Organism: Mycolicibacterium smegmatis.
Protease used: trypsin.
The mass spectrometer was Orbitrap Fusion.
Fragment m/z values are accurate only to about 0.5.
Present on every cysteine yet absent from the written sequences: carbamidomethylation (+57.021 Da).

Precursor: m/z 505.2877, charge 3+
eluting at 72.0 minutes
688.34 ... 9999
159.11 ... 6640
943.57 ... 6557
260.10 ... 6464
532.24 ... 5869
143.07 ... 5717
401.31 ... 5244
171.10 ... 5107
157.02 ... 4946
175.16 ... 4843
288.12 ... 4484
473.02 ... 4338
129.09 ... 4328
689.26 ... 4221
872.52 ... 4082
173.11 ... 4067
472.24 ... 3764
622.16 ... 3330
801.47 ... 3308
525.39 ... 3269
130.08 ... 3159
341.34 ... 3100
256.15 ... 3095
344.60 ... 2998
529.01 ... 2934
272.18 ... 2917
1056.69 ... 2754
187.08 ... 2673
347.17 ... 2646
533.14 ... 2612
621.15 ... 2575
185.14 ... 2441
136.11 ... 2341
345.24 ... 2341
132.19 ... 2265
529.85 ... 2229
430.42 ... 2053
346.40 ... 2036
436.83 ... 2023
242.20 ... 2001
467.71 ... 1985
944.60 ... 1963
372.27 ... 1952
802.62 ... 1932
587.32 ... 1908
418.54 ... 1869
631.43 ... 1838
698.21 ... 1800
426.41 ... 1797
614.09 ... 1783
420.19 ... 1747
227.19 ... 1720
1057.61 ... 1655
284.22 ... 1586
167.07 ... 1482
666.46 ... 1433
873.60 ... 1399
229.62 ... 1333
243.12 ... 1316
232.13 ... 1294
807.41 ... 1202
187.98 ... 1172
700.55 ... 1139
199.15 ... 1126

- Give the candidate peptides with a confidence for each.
  VATWLAALGVGKGDR
Confidence: 0.99
Could also be: none found

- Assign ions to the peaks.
  175.16 y(1) | 347.17 y(3) | 532.24 y(5) | 631.43 y(6) | 688.34 y(7) | 344.60 y(7) 2+ | 801.47 y(8) | 401.31 y(8) 2+ | 872.52 y(9) | 436.83 y(9) 2+ | 943.57 y(10) | 472.24 y(10) 2+ | 1056.69 y(11) | 529.01 y(11) 2+ | 622.16 y(12) 2+ | 171.10 b(2) | 272.18 b(3) | 157.02 y(1)-H2O | 143.07 a(2) | 159.11 immonium W | 533.14 y(5) M+1 | 689.26 y(7) M+1 | 802.62 y(8) M+1 | 873.60 y(9) M+1 | 944.60 y(10) M+1 | 1057.61 y(11) M+1

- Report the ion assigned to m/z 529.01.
  The identity of the m/z 529.01 peak is y(11) 2+: the last 11 residues (LAALGVGKGDR), charge 2+.

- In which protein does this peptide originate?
  AMP-dependent synthetase and ligase (MSMEG_5650, A0R3Z5), residues 81 to 95.

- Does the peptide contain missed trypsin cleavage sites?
  1, namely after K12.

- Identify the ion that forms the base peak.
  Identity of m/z 688.34: y(7) - the last 7 residues (GVGKGDR), charge 1+.